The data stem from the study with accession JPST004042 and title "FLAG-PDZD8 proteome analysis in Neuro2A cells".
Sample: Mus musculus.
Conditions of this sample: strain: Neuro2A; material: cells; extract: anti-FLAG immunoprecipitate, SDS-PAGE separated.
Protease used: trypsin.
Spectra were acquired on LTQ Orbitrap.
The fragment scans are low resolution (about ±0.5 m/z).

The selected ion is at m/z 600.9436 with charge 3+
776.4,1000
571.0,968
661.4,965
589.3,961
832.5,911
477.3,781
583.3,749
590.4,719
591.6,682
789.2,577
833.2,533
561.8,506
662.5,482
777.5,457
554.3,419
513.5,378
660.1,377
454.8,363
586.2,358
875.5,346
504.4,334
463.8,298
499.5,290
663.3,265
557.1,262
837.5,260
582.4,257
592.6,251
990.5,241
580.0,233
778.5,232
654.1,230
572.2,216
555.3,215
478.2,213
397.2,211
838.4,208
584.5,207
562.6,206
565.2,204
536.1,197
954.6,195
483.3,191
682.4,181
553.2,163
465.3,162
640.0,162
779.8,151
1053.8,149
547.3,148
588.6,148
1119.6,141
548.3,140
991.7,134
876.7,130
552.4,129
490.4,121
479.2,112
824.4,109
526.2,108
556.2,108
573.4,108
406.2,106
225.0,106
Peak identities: y(3) = 477.3; y(4) = 590.4; y(5) = 661.4; y(6) = 776.4; y(7) = 875.5; y(8) = 990.5; y(9) = 1119.6; y(11)^2 = 660.1; y(13)^2 = 789.2; y(14)^2 = 832.5; b(2) = 225.0; b(4) = 483.3; b(5) = 554.3; b(6) = 682.4; b(7)^2 = 406.2; b(8)^2 = 463.8; b(9)^2 = 513.5; b(10)^2 = 571.0; b(7)-18^2 = 397.2; b(8)-18^2 = 454.8; b(9)-18^2 = 504.4; b(10)-18^2 = 561.8; b(12)-18^2 = 654.1; y(3)+i = 478.2; y(5)+i = 662.5; y(6)+i = 777.5; y(7)+i = 876.7; y(8)+i = 991.7
Putative peptide: HSEEAKEDVDALC(+71.04)QR, moderate